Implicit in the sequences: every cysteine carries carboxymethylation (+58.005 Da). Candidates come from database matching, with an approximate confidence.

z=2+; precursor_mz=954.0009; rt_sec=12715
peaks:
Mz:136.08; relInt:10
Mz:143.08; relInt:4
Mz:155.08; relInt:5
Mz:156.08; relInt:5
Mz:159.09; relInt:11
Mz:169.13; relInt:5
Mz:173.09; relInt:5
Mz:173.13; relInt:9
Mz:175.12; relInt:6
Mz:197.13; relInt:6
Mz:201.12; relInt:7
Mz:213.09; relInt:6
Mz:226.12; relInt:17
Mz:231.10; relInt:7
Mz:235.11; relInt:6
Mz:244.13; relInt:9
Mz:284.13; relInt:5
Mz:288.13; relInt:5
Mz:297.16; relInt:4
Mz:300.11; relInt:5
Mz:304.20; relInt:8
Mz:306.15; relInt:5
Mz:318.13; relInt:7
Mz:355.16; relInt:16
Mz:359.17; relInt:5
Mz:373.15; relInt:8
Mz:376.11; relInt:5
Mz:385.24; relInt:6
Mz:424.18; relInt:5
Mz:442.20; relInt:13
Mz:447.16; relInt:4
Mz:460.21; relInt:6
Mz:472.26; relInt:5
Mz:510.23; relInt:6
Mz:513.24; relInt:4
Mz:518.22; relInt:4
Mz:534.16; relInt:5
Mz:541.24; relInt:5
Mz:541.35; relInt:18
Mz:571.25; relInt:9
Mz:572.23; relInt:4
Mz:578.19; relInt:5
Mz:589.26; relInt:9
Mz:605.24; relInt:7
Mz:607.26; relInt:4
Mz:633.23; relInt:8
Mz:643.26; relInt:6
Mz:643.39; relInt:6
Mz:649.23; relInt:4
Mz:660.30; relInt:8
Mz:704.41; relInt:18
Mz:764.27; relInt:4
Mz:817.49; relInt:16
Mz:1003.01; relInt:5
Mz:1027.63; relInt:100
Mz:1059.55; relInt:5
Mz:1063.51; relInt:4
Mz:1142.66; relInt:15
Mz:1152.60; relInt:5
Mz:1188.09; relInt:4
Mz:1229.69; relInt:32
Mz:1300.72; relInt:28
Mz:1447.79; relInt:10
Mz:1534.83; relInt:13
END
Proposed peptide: AATESFASDPILYRPVAV (very high, 99%)
Calculated mass: 1905.9836 Da; Intensity explained: 66%; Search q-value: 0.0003; Precursor neutral mass: 1905.987 Da; Peptide ends: one end was not made by the enzyme; Order taken from the database: P10-I11, P15-V18
Peaks accounted for:
- y9, 1027.63
- y11, 1229.69
- y12, 1300.72
- y6, 704.41
- y5, 541.35
- b3-H2O, 226.12
- b4-H2O, 355.16
- y7, 817.49
- y10, 1142.66
- y14, 1534.83
- Imm-Y, 136.08
- y13, 1447.79
- b3, 244.13
- b6-H2O, 589.26
- b7-H2O, 660.30
- int TE, 231.10
- int TES, 318.13
- int DP, 213.09
- b5, 460.21
- y4, 385.24
- int SF, 235.11
- int PV, 197.13
- int PILYR, 643.39
- int SFA, 306.15
- int AT-H2O, 155.08
- int PV-CO, 169.13
- int AT, 173.09
- int SFA-H2O, 288.13
- b2, 143.08

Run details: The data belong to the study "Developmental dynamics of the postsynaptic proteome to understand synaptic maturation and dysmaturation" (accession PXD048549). The study's record names Callithrix jacchus and Mus musculus. The study tracks how the protein composition of the postsynaptic density changes during brain development in mice (2 to 12 weeks) and common marmosets (0 to 24 months) using label-free proteomics of purified postsynaptic density fractions. This dataset holds a single marmoset brain run, so it supports no within-dataset comparison. The sample: health: normal; time: adult; extract: postsynaptic density fraction. The proteins had been digested by trypsin. Mass spectrometer: Q Exactive HF-X. Fragmentation method: HCD.